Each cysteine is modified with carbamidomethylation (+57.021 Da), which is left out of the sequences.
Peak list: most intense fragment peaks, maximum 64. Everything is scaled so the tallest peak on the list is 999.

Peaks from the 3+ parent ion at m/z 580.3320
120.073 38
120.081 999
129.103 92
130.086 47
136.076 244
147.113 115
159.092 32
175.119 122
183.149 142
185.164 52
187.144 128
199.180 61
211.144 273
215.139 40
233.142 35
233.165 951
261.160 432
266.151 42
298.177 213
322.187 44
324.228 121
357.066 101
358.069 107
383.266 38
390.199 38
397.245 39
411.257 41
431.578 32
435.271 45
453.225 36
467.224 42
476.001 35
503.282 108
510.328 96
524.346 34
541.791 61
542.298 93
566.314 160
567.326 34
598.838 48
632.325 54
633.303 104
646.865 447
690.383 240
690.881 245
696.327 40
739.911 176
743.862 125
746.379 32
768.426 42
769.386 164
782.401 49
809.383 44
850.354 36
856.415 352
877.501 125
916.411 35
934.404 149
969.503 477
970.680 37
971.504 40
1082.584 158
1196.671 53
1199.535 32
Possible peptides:
- FLVSPLIISHEINQ[Deamidated]K (70%)
- FLVSPLIISHEIN[Deamidated]QK (25%)
The doubt is over which residue is modified.
Organism: Homo sapiens
Observed mass: 1737.974 Da
Identified fragments (first sequence): 120.081: imm F | 129.103: y1-H2O | 130.086: y1-NH3 | 147.113: y1 | 183.149: PL-CO internal | 211.144: PL internal | 233.165: a2 | 261.160: b2 | 298.177: SPL internal | 324.228: PLI internal | 390.199: y3 | 397.245: LVSP internal | 467.224: ISHE internal | 503.282: y4 | 524.346: PLIIS internal | 541.791: y9²⁺ | 632.325: y5 | 646.865: y11²⁺ | 690.383: y12²⁺ | 690.881: y12²⁺ isotope | 739.911: y13²⁺ | 769.386: y6 | 856.415: y7 | 969.503: y8 | 1082.584: y9

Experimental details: The sample comes from Homo sapiens. Fragmentation by HCD.